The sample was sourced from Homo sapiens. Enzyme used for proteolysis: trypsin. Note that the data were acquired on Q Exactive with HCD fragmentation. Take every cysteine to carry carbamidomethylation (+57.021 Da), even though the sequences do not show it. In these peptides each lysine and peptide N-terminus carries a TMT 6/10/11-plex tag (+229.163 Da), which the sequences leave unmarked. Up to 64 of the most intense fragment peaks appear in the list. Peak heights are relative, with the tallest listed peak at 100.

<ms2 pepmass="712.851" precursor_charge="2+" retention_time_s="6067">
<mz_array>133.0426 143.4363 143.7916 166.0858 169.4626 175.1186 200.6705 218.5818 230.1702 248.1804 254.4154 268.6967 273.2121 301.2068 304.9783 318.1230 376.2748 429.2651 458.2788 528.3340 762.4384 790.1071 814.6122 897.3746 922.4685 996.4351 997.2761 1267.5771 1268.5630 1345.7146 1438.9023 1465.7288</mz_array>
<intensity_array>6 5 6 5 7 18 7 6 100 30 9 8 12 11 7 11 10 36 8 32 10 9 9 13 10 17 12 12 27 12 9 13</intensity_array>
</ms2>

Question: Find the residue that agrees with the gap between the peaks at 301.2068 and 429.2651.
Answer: Subtraction gives 128.0583, which matches the residue mass of glutamine (Q) (128.0586).

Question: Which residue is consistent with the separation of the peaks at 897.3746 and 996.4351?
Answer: The gap is 99.0605, which matches valine (V), residue mass 99.0684.

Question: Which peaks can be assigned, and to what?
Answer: 230.17 (tag ion); 429.27 (b2); 528.33 (b3); 175.12 (y1); 996.44 (y8); 897.37 (y7); 273.21 (a1); 301.21 (b1); 318.12 (y2-NH3); 762.44 (b5); 922.47 (b6); 133.04 (imm C(cam))

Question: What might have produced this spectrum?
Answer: AQVFSCPACR
Confidence: secure
Alternative assignments: none

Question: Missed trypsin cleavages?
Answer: No.

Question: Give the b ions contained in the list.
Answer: b1, b2, b3, b5 and b6.

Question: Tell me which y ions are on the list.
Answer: y1, y7 and y8.